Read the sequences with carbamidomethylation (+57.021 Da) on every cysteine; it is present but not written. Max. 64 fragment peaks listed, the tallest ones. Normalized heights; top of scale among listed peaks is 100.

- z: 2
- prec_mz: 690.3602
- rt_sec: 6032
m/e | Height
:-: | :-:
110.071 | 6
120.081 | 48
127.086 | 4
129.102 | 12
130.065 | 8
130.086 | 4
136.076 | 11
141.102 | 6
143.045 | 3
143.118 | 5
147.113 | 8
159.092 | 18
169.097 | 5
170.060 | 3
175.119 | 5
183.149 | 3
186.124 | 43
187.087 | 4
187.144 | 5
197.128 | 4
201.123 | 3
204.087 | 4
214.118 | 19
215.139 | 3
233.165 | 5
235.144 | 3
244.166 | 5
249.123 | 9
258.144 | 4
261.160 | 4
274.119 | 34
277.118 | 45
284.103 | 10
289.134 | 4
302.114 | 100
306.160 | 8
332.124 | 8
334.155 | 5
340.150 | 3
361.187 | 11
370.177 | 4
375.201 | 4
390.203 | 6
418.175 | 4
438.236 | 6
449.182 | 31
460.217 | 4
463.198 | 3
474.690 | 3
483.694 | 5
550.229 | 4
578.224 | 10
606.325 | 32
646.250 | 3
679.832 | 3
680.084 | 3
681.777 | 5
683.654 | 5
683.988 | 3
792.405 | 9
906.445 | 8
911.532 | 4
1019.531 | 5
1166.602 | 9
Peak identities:
  147.113 y1 +K
  438.236 y3 +YQ
  606.325 y5 +PA
  792.405 y6 +W
  906.445 y7 +N
  1019.531 y8 +L
  1166.602 y9 +F
  214.118 b2 +NV
  361.187 b3 +F
  129.102 y1-18
  130.086 y1-17
  258.144 y2-17
  186.124 a2
  375.201 int. FLN
  460.217 int. PAYQ
  120.081 F immonium
  136.076 Y immonium
  159.092 W immonium
Likeliest peptide: NVFLNWPAYQK [0.99]
Modified residues: none
Mass error: +1.8 ppm
Intensity explained: 38%
Bond coverage: 7 of 10
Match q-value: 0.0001
Protein match: Leucine rich repeat, Ig-like and transmembrane domains 2 (LRIT2, E1B978)
Stretches of unproven order: N1-V2, P7-A8, Y9-Q10

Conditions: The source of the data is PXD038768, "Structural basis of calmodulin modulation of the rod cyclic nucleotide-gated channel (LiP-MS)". Sampled organism(s): Bos taurus. Conditions of this sample: material: rod outer segment membranes. Digestion of the proteins employed trypsin. Fragmentation: HCD; instrument: Orbitrap Exploris 480.